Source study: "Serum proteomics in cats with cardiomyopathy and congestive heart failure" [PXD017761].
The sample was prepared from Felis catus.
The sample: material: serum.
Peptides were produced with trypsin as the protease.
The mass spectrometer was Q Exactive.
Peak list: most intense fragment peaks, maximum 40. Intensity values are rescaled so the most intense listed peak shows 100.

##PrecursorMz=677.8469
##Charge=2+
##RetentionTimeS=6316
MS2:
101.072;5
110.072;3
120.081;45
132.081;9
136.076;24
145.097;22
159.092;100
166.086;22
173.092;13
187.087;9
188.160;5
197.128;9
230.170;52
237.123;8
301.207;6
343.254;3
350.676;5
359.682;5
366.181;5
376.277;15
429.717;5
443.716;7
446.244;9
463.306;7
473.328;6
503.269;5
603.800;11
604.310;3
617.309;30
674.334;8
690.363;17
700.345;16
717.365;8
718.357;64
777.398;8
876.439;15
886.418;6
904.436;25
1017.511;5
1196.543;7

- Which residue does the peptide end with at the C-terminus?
  Phenylalanine [F].

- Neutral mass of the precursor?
  The calculation (m/z − 1.00728) × 2 returns 1353.679 Da.

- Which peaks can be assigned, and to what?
  - 166.086: y1 +F
- 237.123: y2 +A
- 446.244: b2 +(tmt)-SE
- 503.269: b3 +G
- 617.309: b4 +N
- 718.357: b5 +T
- 904.436: b6 +W
- 700.345: b5-H2O
- 886.418: b6-H2O
- 690.363: a5
- 876.439: a6
- 145.097: int(TA-CO)
- 173.092: int(TA)
- 120.081: imm F
- 159.092: imm W
- 230.170: cleaved tag

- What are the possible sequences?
  (tmt)-SEGNTWLTAF (prob. 99%)

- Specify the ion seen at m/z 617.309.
  Assignment for m/z 617.309: b4, i.e. the first 4 residues (SEGN), charge 1+.

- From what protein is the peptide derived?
  Alpha-2-macroglobulin (A2M, Q7SIH1, Bos taurus), residues 1072 to 1081 (other genes whose proteins hold it: 1).